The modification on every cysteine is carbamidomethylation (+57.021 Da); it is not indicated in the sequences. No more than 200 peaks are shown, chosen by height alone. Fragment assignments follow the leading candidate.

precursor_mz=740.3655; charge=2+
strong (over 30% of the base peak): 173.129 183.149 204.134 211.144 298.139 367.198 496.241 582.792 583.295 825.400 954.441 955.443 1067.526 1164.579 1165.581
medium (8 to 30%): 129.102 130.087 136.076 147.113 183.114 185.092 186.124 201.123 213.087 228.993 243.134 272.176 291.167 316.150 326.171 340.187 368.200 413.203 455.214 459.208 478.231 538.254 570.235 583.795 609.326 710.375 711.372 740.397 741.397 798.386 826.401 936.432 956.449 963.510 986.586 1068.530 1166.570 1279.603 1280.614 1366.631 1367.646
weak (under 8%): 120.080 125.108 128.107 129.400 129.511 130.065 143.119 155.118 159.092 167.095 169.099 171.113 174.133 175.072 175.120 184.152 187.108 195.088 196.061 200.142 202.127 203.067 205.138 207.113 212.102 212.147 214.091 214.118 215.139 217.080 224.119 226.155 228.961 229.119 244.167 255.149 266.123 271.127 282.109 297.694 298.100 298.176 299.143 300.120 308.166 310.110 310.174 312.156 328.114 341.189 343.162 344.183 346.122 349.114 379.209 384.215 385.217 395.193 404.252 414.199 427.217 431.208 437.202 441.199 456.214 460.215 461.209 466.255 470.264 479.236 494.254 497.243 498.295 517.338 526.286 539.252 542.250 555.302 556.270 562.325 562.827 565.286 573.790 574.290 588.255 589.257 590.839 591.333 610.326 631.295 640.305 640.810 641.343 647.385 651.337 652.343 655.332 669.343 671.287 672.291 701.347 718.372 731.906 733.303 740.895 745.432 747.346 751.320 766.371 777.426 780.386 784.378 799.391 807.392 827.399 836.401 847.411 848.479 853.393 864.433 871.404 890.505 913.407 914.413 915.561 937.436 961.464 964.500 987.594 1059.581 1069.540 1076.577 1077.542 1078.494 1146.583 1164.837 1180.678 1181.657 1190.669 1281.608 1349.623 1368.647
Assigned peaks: 147.113 is y1 | 204.134 is y2 | 367.198 is y3 | 496.241 is y4 | 609.326 is y5 | 710.375 is y6 | 825.400 is y7 | 954.441 is y8 | 1067.526 is y9 | 1164.579 is y10 | 582.792 is y10 2+ | 1279.603 is y11 | 640.305 is y11 2+ | 1366.631 is y12 | 201.123 is b2 | 316.150 is b3 | 413.203 is b4 | 526.286 is b5 | 655.332 is b6 | 871.404 is b8 | 129.102 is y1-H2O | 130.087 is y1-NH3 | 186.124 is y2-H2O | 187.108 is y2-NH3 | 478.231 is y4-H2O | 807.392 is y7-H2O | 936.432 is y8-H2O | 573.790 is y10-H2O 2+ | 631.295 is y11-H2O 2+ | 1349.623 is y12-NH3 | 183.114 is b2-H2O | 298.139 is b3-H2O | 395.193 is b4-H2O | 853.393 is b8-H2O | 173.129 is a2 | 498.295 is a5 | 175.072 is internal SD-CO | 183.149 is internal PL-CO | 185.092 is internal DP-CO | 203.067 is internal SD | 211.144 is internal PL | 213.087 is internal DP | 215.139 is internal TI | 217.080 is internal DT | 243.134 is internal LE | 282.109 is internal SDP-H2O | 300.120 is internal SDP | 326.171 is internal DPL | 328.114 is internal EDT-H2O | 340.187 is internal PLE | 344.183 is internal TIE | 346.122 is internal EDT | 455.214 is internal DPLE | 459.208 is internal LEDT | 669.343 is internal PLEDTI | 136.076 is immonium Y | 174.133 is a2 M+1 | 184.152 is internal PL-CO M+1 | 202.127 is b2 M+1 | 205.138 is y2 M+1 | 212.147 is internal PL M+1 | 214.091 is internal DP M+1 | 299.143 is b3-H2O M+1 | 341.189 is internal PLE M+1 | 368.200 is y3 M+1 | 456.214 is internal DPLE M+1 | 460.215 is internal LEDT M+1 | 479.236 is y4-H2O M+1 | 497.243 is y4 M+1 | 574.290 is y10-H2O 2+ M+1 | 583.295 is y10 2+ M+1 | 583.795 is y10 2+ M+2 | 610.326 is y5 M+1 | 640.810 is y11 2+ M+1 | 711.372 is y6 M+1 | 826.401 is y7 M+1 | 827.399 is y7 M+2 | 937.436 is y8-H2O M+1 | 955.443 is y8 M+1 | 956.449 is y8 M+2 | 1068.530 is y9 M+1 | 1069.540 is y9 M+2 | 1165.581 is y10 M+1 | 1280.614 is y11 M+1 | 1281.608 is y11 M+2 | 1367.646 is y12 M+1 | 1368.647 is y12 M+2
ID: LSDPLEDTIEYGK
P(correct): 99%
PTMs: none | Precursor error: +1.6 ppm | Bonds covered: 12 of 12 | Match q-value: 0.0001 | Neutral mass: 1478.716 Da | Order not shown by the fragments: none

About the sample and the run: For digestion, trypsin was used. Acquired on Orbitrap Exploris 480 with HCD.